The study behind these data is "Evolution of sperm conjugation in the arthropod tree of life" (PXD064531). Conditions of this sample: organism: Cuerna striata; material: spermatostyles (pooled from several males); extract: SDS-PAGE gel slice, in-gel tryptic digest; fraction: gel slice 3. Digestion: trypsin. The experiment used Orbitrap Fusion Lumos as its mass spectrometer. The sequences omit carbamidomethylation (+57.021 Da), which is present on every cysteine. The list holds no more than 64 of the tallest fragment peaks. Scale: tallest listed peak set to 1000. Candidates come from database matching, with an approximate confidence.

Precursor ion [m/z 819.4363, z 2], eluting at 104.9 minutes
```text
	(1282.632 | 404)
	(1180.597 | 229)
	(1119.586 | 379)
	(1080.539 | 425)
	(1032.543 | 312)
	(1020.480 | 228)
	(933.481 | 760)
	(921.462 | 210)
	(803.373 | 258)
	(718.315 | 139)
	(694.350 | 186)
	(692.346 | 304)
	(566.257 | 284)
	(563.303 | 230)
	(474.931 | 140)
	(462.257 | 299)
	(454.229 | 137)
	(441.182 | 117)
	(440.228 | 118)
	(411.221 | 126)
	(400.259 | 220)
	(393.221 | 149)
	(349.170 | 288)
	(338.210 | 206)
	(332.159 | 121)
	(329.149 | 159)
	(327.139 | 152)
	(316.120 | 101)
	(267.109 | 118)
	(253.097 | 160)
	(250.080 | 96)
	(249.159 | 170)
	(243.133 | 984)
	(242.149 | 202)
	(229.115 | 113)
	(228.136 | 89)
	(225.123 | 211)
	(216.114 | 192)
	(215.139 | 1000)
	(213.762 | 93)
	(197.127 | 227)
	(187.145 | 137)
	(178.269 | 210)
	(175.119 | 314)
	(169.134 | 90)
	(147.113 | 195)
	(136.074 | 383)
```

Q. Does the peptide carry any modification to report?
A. Nope.

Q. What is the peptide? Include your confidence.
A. ELIYSVLQETLSDK - very high

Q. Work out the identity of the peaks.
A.
136.074 imm Y
147.113 y1
215.139 a2
225.123 b2-H2O
242.149 int LQ
243.133 b2
338.210 b3-H2O
349.170 y3
462.257 y4
563.303 y5
692.346 y6
803.373 y7-NH3
933.481 y8
1032.543 y9
1119.586 y10
1282.632 y11